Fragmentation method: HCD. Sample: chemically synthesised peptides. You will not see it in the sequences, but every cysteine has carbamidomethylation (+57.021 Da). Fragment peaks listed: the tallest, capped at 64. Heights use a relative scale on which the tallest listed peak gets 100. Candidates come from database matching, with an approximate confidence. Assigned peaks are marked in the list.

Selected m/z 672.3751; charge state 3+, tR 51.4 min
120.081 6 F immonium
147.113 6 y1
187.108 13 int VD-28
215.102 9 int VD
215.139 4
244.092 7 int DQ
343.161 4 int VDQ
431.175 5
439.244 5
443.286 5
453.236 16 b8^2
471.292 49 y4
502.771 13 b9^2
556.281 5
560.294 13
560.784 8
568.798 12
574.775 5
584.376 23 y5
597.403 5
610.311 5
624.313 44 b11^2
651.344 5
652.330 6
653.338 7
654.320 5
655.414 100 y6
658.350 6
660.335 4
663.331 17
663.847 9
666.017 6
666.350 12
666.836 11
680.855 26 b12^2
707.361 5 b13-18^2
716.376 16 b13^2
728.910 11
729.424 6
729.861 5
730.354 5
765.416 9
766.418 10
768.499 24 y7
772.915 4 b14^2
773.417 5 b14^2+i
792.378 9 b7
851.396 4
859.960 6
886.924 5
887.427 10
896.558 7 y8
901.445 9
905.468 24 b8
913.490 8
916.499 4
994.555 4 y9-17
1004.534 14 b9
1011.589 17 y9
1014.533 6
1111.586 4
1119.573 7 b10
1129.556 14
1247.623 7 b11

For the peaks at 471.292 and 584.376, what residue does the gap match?
The observed gap, 113.084, agrees with the residue mass of leucine or isoleucine (L/I), 113.084.

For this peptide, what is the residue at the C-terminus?
Lysine, written K.

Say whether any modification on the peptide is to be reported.
Modifications to report: none.

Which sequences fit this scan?
VCRAFSALVDQIALPNLK
Chance of being right: 0.99
Other candidates: nothing close

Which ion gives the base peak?
You are looking at y6 at m/z 655.414, which corresponds to the last 6 residues (ALPNLK), charge 1+.

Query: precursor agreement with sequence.
Against the calculated m/z of 672.3751, the error is +0.1 ppm.

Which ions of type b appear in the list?
b7, b8, b9, b10, b11, b12, b13 and b14.